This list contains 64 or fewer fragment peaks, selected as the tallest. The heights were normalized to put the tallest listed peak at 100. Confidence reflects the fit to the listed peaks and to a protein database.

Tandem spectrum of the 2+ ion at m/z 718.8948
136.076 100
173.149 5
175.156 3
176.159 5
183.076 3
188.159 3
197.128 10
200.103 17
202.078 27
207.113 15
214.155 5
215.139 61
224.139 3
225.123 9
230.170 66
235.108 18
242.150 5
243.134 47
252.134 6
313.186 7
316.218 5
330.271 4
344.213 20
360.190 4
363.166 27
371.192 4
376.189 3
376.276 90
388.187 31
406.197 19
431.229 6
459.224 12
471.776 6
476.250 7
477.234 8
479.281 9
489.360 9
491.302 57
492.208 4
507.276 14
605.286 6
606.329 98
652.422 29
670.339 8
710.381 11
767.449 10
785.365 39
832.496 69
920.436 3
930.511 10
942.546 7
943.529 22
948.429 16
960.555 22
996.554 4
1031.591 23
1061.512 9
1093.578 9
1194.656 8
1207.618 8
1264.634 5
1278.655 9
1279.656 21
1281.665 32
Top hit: EIYAQLIDDK(+229.16)
Probability: 99%
Mods: a TMT 6/10/11-plex tag on K10 | Theoretical neutral mass: 1435.7762 Da | Mass error: -0.8 ppm | Share of listed intensity explained: 72% | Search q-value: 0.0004
Peak assignments: immonium Y 136.076, y3 606.329, y1 376.276, y5 832.496, cleaved tag 230.170, a2 215.139, y2 491.302, b2 243.134, b3-H2O 388.187, int. YAQ 363.166, y7 1031.591, y6-NH3 943.529, y6 960.555, b3 406.197, int. YA 235.108, int. AQ 200.103, int. YA-CO 207.113, b4-H2O 459.224, precursor-NH3^2 710.381, b9 1061.512, b2-H2O 225.123, b4 477.234, y8 1194.656, int. IYAQ 476.250, int. AQL 313.186, y6-H2O 942.546, y6-H2O^2 471.776, b5 605.286, int. QL 242.150, int. QL-CO 214.155

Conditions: The material is from Chryseobacterium sp. P567. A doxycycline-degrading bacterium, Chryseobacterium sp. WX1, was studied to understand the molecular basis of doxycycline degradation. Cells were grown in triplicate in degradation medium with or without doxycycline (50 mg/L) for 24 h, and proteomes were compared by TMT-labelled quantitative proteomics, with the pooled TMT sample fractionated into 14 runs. Sample conditions: strain: WX1; material: cells; time: 24 h; medium: doxycycline degradation medium. Digestion enzyme: trypsin. Which instrument and fragmentation? Orbitrap Exploris 480 and HCD.